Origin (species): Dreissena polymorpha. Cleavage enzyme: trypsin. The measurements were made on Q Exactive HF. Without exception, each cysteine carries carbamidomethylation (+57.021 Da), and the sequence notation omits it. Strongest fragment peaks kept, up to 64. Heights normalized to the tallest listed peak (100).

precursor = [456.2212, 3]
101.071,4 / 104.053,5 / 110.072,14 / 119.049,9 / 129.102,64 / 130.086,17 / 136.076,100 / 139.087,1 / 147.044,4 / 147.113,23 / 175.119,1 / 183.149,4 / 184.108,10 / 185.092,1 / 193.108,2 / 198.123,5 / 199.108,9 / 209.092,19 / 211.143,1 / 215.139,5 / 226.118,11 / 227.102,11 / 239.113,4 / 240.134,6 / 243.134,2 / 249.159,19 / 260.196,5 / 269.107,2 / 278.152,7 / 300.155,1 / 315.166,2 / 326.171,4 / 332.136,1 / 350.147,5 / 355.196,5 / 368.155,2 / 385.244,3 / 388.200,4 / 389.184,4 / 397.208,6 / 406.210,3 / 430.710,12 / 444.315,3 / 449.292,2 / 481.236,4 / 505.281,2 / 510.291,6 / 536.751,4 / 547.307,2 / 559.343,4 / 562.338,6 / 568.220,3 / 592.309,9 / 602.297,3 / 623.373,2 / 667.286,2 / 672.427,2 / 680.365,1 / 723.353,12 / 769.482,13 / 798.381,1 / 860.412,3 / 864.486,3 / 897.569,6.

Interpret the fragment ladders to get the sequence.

A neutral mass of 1365.642 Da follows from the precursor at m/z 456.2212 with charge 3+.

From a start of water plus a proton (19.018), the y ions read from the C-terminal end:
y1 147.113: +128.095 = K
y2 278.152: +131.039 = M
y3 406.210: +128.058 = Q
y4 505.281: +99.071 = V
y5 592.309: +87.028 = S
y6 723.353: +131.044 = M
y7 860.412: +137.059 = H
Taking the last y ion from MH+ leaves 506.24 = a gap, not read here

These steps get as far as [gap 506.24]HMSVQMK, leaving the gaps open.

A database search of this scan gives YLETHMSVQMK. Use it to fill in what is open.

YLET accounts for the 506.24 gap (calc. 506.238).
Whole peptide: calculated 1365.642 Da, measured 1365.642.

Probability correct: 99%
Identified fragments: 101.071: Imm-Q, 104.053: Imm-M, 110.072: Imm-H, 129.102: y1-18, 130.086: y1-17, 136.076: Imm-Y, 147.113: y1, 215.139: internal LE-28, 239.113: internal TH, 243.134: internal LE, 249.159: a2, 269.107: internal HM, 278.152: y2, 315.166: internal SVQ, 350.147: internal ETH-18, 368.155: internal ETH, 388.200: y3-18, 389.184: y3-17, 406.210: y3, 430.710: y7(2+), 481.236: y8(2+), 505.281: y4, 592.309: y5, 602.297: y10(2+), 723.353: y6, 860.412: y7